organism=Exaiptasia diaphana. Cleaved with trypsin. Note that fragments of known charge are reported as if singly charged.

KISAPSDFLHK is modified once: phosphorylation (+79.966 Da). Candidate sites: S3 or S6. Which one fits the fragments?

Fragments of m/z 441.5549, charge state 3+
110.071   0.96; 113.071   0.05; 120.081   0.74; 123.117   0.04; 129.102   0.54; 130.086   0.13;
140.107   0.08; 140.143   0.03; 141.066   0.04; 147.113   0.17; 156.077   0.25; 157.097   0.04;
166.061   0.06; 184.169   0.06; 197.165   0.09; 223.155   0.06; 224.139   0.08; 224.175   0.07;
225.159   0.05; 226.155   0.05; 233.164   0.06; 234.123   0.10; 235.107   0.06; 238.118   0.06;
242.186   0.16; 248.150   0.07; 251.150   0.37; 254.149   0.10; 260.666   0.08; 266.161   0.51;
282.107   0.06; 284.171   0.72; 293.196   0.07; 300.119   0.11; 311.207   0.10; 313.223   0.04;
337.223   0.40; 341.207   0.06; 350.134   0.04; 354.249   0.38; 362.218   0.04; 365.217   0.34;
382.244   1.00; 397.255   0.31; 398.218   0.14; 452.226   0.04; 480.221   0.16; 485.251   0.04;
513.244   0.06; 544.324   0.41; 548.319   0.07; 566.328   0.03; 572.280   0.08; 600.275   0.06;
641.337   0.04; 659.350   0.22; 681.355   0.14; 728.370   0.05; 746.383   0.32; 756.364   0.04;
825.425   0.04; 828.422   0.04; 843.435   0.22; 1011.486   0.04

Localized to S3: KIS(+79.97)APSDFLHK. A fit to b4 at 480.221, y6 at 746.383 and y7 at 843.435 is obtained with S3 and not with S6.

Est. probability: 99%
Peak identities: 382.24 is b4-H3PO4, 110.07 is Imm-H, 120.08 is Imm-F, 284.17 is y2, 129.10 is y1-H2O, 266.16 is y2-H2O, 544.32 is y4, 251.15 is LH internal, 746.38 is y6, 397.26 is y3, 843.44 is y7, 659.35 is y5, 147.11 is y1, 480.22 is b4, 242.19 is b2, 398.22 is FLH internal, 681.36 is b7-H3PO4, 130.09 is y1-NH3, 300.12 is PSD internal, 311.21 is b3-H3PO4, 224.18 is b2-H2O, 282.11 is PSD-H2O internal, 513.24 is DFLH internal, 223.16 is LH-CO internal, 728.37 is y6-H2O, 225.16 is b2-NH3, 350.13 is SDF internal, 828.42 is b8-H3PO4, 825.43 is y7-H2O, 641.34 is y5-H2O, 452.23 is a4, 566.33 is b6-H3PO4